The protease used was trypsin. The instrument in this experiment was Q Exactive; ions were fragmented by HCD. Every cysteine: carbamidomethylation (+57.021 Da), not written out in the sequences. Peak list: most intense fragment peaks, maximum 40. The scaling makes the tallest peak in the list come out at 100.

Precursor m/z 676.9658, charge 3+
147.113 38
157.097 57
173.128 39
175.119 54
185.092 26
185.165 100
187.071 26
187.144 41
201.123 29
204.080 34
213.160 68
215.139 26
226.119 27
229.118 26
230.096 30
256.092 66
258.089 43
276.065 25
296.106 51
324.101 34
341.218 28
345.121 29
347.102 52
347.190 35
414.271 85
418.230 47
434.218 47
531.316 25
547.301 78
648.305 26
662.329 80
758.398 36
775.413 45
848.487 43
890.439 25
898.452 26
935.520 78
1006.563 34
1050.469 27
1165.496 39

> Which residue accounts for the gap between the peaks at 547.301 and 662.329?
gap=115.028; residue=aspartate (D); residue mass=115.027

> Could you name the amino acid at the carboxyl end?
R = arginine.

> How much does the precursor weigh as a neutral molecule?
By the relation M = (m/z − 1.00728) × 3, M is 2027.876 Da.

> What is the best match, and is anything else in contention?
SPCYIDKDCDLDIVCR
ID confidence: 99%

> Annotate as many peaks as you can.
157.097	a2
175.119	y1
185.092	b2
345.121	b3
434.218	y3
547.301	y4
662.329	y5
775.413	y6
890.439	y7
1050.469	y8
1165.496	y9

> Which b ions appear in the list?
b2 and b3.

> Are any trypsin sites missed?
Yes: after K7 (1 in all).

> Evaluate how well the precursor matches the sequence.
By calculation the m/z is 676.9656, which means an error of +0.2 ppm.